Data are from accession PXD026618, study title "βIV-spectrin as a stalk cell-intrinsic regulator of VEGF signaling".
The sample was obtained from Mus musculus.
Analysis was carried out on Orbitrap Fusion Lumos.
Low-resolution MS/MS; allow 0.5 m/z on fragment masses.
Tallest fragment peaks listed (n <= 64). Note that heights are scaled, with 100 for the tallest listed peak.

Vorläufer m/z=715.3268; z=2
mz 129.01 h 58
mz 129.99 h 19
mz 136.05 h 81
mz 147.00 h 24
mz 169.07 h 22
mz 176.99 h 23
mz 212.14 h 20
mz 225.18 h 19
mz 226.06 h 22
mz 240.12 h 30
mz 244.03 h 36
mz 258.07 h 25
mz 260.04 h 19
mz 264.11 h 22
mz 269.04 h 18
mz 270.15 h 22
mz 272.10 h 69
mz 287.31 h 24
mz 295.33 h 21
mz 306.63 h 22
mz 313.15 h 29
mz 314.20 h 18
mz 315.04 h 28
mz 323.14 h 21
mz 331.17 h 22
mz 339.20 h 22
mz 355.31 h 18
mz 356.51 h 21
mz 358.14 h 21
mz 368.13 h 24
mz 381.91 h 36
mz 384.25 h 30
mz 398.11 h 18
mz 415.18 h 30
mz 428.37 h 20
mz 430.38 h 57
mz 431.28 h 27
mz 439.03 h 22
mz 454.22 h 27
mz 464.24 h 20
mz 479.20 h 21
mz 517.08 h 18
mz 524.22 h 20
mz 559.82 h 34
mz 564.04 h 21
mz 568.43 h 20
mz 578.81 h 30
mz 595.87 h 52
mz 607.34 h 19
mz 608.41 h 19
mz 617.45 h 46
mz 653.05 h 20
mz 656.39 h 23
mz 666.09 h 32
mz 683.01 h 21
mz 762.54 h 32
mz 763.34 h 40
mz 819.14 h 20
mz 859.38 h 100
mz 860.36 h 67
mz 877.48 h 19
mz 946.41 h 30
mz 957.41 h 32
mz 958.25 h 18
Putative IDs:
#1 GADAASPPPVAGS[Phospho]PR, 0.99
Calculated mass: 1428.6399 Da
Share of listed intensity explained: 36%
Bond coverage: 8 of 14
Protein match: DDB1- and CUL4-associated factor 10 (Dcaf10, A2AKB9)
Protein's organism: Mus musculus
Observed mass: 1428.639 Da
Order taken from the database: G1-A2, A5-S6, P9-G12, P14-R15
Ions assigned: 859.38: y9-H3PO4, 272.10: y2, 860.36: y8, 129.01: b2, 763.34: y7, 381.91: y8-H3PO4^2 or y7^2, 244.03: b3, 957.41: y9, 666.09: parent-H3PO4^2, 946.41: y10-H3PO4, 315.04: b4, 368.13: b5-H2O, 439.03: y3, 226.06: b3-H2O, 358.14: a5, 479.20: y9^2 or y4-NH3, 958.25: y9+i, 398.11: y4-H3PO4